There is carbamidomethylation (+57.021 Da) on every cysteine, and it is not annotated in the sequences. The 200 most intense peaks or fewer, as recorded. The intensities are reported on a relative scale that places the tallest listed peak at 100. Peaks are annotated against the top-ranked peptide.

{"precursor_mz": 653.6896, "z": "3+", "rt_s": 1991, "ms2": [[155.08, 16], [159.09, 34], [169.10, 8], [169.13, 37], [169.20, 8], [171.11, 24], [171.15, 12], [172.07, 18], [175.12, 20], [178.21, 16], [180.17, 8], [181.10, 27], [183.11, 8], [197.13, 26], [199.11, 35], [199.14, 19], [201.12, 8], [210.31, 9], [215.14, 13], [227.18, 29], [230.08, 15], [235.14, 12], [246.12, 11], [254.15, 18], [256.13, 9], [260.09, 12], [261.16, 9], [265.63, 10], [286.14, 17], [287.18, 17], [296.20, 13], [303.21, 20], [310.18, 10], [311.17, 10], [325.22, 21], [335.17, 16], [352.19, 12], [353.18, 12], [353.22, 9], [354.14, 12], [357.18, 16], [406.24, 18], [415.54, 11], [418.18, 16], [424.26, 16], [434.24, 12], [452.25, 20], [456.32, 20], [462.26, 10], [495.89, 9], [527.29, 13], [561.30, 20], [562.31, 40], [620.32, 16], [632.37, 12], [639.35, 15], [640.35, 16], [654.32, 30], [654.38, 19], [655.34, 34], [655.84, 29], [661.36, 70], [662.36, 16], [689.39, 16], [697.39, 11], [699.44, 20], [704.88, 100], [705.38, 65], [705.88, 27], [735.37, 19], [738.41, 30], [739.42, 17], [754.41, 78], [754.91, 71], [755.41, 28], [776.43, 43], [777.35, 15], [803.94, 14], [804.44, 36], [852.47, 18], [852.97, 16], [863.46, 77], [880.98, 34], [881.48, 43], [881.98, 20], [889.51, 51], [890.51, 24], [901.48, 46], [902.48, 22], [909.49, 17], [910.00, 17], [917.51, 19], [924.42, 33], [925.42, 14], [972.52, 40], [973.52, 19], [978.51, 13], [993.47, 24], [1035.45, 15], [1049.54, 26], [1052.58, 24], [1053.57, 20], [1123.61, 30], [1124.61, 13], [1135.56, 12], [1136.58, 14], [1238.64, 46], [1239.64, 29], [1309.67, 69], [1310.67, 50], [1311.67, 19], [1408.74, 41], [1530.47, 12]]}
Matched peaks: y1 = 175.12; y2 = 303.21; y4 = 561.30; y5 = 689.39; y7 = 889.51; y8 = 1052.58; y9 = 1123.61; y9^2 = 562.31; y10 = 1238.64; y11 = 1309.67; y11^2 = 655.34; y12 = 1408.74; y12^2 = 704.88; y13^2 = 754.41; y14^2 = 803.94; y15^2 = 852.47; y16^2 = 880.98; y17^2 = 909.49; b2 = 199.11; b3 = 256.13; b4 = 353.18; b5 = 452.25; b2-H2O = 181.10; b4-H2O = 335.17; b5-H2O = 434.24; a2 = 171.11; a5 = 424.26; internal GPV = 254.15; internal VAD = 286.14; internal PVV = 296.20; internal GGPV = 311.17; internal GPVV = 353.22; internal VADA = 357.18; y11^2 M+1 = 655.84; y12^2 M+1 = 705.38; y12^2 M+2 = 705.88; y13^2 M+1 = 754.91; y13^2 M+2 = 755.41; y15^2 M+1 = 852.97; y16^2 M+1 = 881.48; y16^2 M+2 = 881.98; y7 M+1 = 890.51; y17^2 M+1 = 910.00; y8 M+1 = 1053.57; y9 M+1 = 1124.61; y10 M+1 = 1239.64; y11 M+1 = 1310.67; y11 M+2 = 1311.67
Peptide: [+42.0106]-VGGPVVVADAYSLKEEKR
Estimated confidence: leaning

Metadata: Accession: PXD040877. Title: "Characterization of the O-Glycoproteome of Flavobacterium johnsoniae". Sample from Flavobacterium johnsoniae UW101. Recorded for this sample: strain: UW101; extract: SDS-PAGE gel bands, trypsin digest. The proteins were cleaved with trypsin. MS/MS acquired on Orbitrap Fusion Lumos.